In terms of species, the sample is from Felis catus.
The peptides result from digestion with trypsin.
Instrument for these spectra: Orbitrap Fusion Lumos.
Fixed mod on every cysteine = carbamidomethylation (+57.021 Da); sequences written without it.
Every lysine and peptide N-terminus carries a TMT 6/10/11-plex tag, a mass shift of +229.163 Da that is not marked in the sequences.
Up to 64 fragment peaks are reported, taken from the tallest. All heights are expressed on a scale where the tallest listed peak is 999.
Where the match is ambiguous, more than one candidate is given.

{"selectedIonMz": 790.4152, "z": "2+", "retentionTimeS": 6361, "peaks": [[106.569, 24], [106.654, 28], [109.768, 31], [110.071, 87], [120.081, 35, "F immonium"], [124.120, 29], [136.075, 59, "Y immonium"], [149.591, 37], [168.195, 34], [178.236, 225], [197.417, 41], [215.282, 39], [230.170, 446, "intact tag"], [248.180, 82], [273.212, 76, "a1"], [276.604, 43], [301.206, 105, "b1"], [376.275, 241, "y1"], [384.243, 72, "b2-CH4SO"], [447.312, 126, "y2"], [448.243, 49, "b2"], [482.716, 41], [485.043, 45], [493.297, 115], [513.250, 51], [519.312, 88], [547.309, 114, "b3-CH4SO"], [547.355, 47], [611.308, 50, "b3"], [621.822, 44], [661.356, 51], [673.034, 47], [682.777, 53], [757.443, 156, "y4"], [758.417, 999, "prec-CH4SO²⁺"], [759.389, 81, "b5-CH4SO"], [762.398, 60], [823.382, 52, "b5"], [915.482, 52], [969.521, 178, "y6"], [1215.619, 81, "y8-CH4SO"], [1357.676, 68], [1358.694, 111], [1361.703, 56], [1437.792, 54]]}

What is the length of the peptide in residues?
Length: 9 residues.

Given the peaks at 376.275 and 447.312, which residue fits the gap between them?
Gap of 71.037 observed, consistent with residue mass 71.037 for alanine (A).

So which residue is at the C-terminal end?
It is lysine (K).

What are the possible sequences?
AM(+15.99)YPDYFAK (confidence 0.99)